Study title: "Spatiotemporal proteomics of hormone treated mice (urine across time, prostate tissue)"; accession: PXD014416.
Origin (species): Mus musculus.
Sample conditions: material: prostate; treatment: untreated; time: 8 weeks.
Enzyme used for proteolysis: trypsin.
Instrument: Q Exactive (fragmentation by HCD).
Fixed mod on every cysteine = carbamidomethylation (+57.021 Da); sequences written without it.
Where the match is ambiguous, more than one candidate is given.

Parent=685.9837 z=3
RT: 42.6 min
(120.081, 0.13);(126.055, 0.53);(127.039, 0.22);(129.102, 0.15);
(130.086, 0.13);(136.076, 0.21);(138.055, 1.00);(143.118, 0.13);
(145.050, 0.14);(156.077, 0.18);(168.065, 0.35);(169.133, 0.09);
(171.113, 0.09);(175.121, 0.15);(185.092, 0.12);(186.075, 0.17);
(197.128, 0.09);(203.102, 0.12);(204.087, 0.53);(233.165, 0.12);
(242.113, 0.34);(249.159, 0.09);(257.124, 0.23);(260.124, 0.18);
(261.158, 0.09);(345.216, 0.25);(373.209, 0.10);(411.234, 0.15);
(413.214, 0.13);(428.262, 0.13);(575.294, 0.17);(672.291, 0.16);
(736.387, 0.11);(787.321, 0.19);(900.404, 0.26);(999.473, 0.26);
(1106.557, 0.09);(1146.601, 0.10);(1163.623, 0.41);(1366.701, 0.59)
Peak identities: imm(F) (120.081), y1-H2O (129.102), y1-NH3 (130.086), HexNAc fragment oxonium (138.055), HexNAc-2H2O oxonium (168.065), HexNAc-H2O oxonium (186.075), HexNAc oxonium (204.087), a2 (233.165), b2 (261.158), y5 (575.294), Y0 (1163.623), Y1 (1366.701)
Peptide: IFTN[Glycan:HexNAc2Hex3]ISGHFK
P(correct): 0.90
Also possible: none
Formula: C89H138N16O39
Calculated mass: 2054.9307 Da
Precursor mass error: -0.7 ppm
Explained intensity: 44%
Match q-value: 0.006
Protein match: Mucin-2 (Fcgbpl1, E9PVG8)
Stretches of unproven order: I1-F2, T3-I5, S6-K10